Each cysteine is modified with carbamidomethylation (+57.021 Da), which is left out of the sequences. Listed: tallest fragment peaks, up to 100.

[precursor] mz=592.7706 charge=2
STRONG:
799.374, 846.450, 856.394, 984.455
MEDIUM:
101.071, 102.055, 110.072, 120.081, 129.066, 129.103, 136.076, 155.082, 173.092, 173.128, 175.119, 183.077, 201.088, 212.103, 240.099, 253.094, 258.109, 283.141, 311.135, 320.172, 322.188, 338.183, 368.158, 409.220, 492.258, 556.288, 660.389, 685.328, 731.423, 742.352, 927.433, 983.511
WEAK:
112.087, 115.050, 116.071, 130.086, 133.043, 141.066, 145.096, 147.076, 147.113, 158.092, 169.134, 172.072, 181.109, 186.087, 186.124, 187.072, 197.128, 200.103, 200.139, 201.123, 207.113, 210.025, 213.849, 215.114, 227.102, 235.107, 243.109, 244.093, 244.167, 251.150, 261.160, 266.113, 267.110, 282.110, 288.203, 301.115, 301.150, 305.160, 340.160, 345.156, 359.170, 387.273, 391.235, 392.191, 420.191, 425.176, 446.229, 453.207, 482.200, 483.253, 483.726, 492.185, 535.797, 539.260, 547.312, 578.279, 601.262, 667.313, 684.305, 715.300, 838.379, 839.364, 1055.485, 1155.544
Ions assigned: 175.119 y1; 322.188 y2; 409.220 y3; 556.288 y4; 685.328 y5; 742.352 y6; 799.374 y7; 856.394 y8; 927.433 y9; 984.455 y10; 1055.485 y11; 201.088 b2; 258.109 b3; 158.092 y1-NH3; 305.160 y2-NH3; 392.191 y3-NH3; 539.260 y4-NH3; 667.313 y5-H2O; 838.379 y8-H2O; 839.364 y8-NH3; 420.191 y8-NH3 2+; 483.726 y10-H2O 2+; 183.077 b2-H2O; 240.099 b3-H2O; 311.135 b4-H2O; 368.158 b5-H2O; 425.176 b6-H2O; 482.200 b7-H2O; 102.055 a1; 173.092 a2; 101.071 int. AG-CO; 115.050 int. GG; 129.066 int. AG; 172.072 int. GGG; 186.087 int. GAG; 187.072 int. GE; 200.103 int. AGA; 207.113 int. FS-CO; 235.107 int. FS; 243.109 int. GAGG; 244.093 int. GGE; 301.115 int. GGGE; 112.087 immonium R-NH3; 120.081 immonium F
Possible peptides: {"EAGAGGGEFSFR": "confident"}
Calculated monoisotopic mass: 1183.5258 Da
Precursor error: +0.7 ppm
Explained intensity: 61%
Bond coverage: 11 of 11
Protein match: Plectin/eS10 N-terminal domain-containing protein (DPMN_001113, A0A9D4MJB4)
Position in protein: 138-149

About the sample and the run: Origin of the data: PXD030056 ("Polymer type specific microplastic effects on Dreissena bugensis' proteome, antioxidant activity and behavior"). Organism of origin: Dreissena rostriformis bugensis. The sample: material: digestive gland. Digestion protease: trypsin. Note that the instrument was Q Exactive HF-X.